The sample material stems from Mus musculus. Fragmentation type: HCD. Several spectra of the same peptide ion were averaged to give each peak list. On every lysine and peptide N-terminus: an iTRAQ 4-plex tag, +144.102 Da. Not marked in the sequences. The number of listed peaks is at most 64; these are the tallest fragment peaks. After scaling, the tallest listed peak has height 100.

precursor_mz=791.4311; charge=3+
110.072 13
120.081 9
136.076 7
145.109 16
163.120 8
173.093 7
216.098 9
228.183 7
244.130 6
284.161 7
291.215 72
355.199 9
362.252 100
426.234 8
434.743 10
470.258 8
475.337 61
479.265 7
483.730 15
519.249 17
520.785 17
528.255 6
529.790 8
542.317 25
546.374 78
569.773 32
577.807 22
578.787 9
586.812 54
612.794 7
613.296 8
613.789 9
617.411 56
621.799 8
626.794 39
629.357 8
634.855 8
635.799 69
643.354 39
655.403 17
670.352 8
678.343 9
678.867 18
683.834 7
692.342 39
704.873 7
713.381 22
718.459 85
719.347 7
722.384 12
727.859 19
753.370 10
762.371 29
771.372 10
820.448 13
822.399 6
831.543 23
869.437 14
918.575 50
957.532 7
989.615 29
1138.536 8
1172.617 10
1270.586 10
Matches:
  RS(+79.97)ATISGSATNLASLTAALAK (low)
  RSAT(+79.97)ISGSATNLASLTAALAK (very low)
  RSATIS(+79.97)GSATNLASLTAALAK (very low)
  RSATISGS(+79.97)ATNLASLTAALAK (very low)
Fragment assignments (best match): 145.109: intact tag, 173.093: internal AT, 216.098: internal TN, 244.130: internal TAA, 291.215: y1, 362.252: y2, 475.337: y3, 479.265: b9-H3PO4^2, 483.730: b8-H2O^2, 519.249: b9-H2O^2, 528.255: b9^2, 529.790: b10-H3PO4^2, 542.317: b4-H3PO4, 546.374: y4, 569.773: b10-H2O^2, 586.812: b11-H3PO4^2, 617.411: y5, 626.794: b11-H2O^2, 635.799: b11^2, 643.354: b12-H3PO4^2, 655.403: b5-H3PO4, 678.867: b13-H3PO4^2, 683.834: b12-NH3^2, 692.342: b12^2, 718.459: y6, 719.347: b13-NH3^2, 722.384: b14-H3PO4^2, 727.859: b13^2, 762.371: b14-H2O^2, 771.372: b14^2, 822.399: b6-H2O, 831.543: y7, 869.437: b16-H2O^2, 918.575: y8, 957.532: b9-H3PO4, 989.615: y9, 1138.536: b10-H2O, 1172.617: b11-H3PO4, 1270.586: b11